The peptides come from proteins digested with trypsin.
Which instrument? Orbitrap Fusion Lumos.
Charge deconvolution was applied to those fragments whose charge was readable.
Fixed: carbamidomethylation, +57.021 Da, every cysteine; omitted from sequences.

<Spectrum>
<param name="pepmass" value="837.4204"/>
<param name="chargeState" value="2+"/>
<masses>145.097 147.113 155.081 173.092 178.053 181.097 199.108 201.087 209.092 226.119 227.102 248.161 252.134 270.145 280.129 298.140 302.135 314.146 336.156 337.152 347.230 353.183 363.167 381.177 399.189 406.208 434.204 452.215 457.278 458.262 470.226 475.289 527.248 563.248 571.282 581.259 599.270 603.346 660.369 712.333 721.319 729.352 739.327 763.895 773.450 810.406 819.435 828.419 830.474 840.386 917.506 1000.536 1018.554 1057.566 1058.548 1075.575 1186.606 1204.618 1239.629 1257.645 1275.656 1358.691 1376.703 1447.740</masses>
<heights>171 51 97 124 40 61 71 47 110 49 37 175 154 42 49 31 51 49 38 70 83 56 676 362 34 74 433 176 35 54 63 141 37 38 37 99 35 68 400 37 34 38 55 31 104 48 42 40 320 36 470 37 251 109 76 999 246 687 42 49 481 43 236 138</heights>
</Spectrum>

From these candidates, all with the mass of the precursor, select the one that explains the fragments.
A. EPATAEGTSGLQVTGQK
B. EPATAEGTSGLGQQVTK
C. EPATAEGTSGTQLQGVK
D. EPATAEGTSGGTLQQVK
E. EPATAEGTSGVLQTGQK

B fits best. b and y ions matched to peaks: 16 for A, 20 for B, 15 for C, 15 for D and 15 for E.

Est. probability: 99%
Identified fragments: internal AT-CO = 145.097, y1 = 147.113, internal AT-H2O = 155.081, internal AT = 173.092, a2 = 199.108, internal AE = 201.087, b2-H2O = 209.092, b2 = 227.102, y2 = 248.161, a3 = 270.145, b3-H2O = 280.129, b3 = 298.140, internal TAE = 302.135, internal GQQ = 314.146, y3 = 347.230, b4-H2O = 381.177, b4 = 399.189, b5-H2O = 452.215, y4-H2O = 457.278, y4-NH3 = 458.262, b5 = 470.226, y4 = 475.289, internal PATAEG = 527.248, b6-H2O = 581.259, b6 = 599.270, y5 = 603.346, y6 = 660.369, b8-H2O = 739.327, y16-H2O(2+) = 763.895, y7 = 773.450, precursor-H2O(2+) = 828.419, y8 = 830.474, y9 = 917.506, y10-H2O = 1000.536, y10 = 1018.554, y11-H2O = 1057.566, y11-NH3 = 1058.548, y11 = 1075.575, y12-H2O = 1186.606, y12 = 1204.618, y13-H2O = 1257.645, y13 = 1275.656, y14-H2O = 1358.691, y14 = 1376.703, y15 = 1447.740